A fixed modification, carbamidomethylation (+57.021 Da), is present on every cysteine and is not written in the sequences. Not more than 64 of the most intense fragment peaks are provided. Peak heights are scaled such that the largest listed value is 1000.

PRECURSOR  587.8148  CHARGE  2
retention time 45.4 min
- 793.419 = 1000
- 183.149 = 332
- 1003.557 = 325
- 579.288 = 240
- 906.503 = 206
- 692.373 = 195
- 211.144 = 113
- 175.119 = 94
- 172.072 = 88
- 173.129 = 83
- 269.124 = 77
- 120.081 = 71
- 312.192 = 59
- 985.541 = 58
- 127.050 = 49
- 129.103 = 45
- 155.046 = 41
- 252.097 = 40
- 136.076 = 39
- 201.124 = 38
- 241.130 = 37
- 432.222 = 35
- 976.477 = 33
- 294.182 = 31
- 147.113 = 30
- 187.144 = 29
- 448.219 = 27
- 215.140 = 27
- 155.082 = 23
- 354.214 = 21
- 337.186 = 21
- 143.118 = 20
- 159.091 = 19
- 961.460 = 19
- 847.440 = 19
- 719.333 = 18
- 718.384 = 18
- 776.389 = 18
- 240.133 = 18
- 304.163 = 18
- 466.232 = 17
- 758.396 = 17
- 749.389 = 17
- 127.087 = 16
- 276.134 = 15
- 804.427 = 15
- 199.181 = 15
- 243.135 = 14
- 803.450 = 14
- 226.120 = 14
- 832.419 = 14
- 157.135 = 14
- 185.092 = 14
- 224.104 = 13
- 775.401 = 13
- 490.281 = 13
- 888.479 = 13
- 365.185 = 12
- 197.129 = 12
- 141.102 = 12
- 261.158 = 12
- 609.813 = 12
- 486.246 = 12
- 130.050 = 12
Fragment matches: 120.081 [imm F], 155.046 [b2-NH3], 172.072 [b2], 175.119 [y1], 183.149 [int. PI-CO], 187.144 [int. IT-CO], 197.129 [int. IT-H2O], 211.144 [int. PI], 215.140 [int. IT], 241.130 [a3], 252.097 [b3-NH3], 261.158 [int. IF], 269.124 [b3], 276.134 [int. FQ], 294.182 [int. PIT-H2O], 304.163 [y2], 312.192 [int. PIT], 365.185 [b4-NH3], 432.222 [y3], 466.232 [b5-NH3], 579.288 [y4], 692.373 [y5], 776.389 [y6-NH3], 793.419 [y6], 906.503 [y7], 985.541 [y8-H2O], 1003.557 [y8]
Call: GNPITIFQER
Match confidence: 99%
PTMs: none; Chemical formula: C52H83N15O16; Theoretical neutral mass: 1173.6142 Da; Precursor error: +0.7 ppm; Share of listed intensity explained: 80%; Taxon: Homo sapiens; Observed mass: 1173.615 Da; Residues whose order the peaks leave open: G1-N2

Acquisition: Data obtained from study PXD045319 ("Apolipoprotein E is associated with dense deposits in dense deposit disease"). Organism(s): Homo sapiens. Experimental condition: material: laser-microdissected glomeruli (FFPE kidney biopsy). Peptides were generated by digestion with trypsin.